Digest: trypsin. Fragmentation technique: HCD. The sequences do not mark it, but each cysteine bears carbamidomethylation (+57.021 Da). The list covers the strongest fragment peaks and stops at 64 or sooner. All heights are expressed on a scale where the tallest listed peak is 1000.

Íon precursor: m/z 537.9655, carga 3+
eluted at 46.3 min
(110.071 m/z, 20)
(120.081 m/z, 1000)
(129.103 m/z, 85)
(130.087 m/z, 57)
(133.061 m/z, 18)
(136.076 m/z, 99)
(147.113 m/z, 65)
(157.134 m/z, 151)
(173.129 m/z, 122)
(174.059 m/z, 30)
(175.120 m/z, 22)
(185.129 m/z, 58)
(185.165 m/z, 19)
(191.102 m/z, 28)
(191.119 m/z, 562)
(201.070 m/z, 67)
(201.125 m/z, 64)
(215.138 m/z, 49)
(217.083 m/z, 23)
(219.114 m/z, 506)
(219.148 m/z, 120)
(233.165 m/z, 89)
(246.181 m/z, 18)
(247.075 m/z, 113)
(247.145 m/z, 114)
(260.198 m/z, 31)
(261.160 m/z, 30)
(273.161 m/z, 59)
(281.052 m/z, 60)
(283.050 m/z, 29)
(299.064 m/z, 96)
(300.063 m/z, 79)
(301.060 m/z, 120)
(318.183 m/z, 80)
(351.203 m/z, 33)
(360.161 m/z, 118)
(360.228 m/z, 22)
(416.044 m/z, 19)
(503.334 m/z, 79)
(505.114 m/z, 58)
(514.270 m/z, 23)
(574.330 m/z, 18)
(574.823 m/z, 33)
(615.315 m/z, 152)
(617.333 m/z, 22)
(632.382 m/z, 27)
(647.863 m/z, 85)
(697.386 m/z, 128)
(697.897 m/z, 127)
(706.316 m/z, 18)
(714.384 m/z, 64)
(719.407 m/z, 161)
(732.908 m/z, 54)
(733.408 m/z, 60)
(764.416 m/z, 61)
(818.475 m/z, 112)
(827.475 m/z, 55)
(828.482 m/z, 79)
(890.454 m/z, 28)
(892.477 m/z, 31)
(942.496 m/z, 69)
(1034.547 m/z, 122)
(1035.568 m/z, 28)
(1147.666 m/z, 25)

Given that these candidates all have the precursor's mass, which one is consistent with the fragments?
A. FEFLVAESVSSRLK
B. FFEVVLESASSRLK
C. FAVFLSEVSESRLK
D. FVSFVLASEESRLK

Option C.

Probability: 99%
Fragment ions:
m/z 147.113: y(1)
m/z 260.198: y(2)
m/z 503.334: y(4)
m/z 632.382: y(5)
m/z 719.407: y(6)
m/z 818.475: y(7)
m/z 1034.547: y(9)
m/z 574.330: y(10)++
m/z 647.863: y(11)++
m/z 697.386: y(12)++
m/z 732.908: y(13)++
m/z 219.114: b(2)
m/z 318.183: b(3)
m/z 129.103: y(1)-H2O
m/z 130.087: y(1)-NH3
m/z 351.203: y(6)-H2O++
m/z 191.119: a(2)
m/z 173.129: internal LS-CO
m/z 201.125: internal LS
m/z 217.083: internal SE
m/z 219.148: internal VF-CO
m/z 233.165: internal FL-CO
m/z 247.145: internal VF
m/z 261.160: internal FL
m/z 360.228: internal VFL
m/z 120.081: imm. F
m/z 733.408: y(13)++ 13C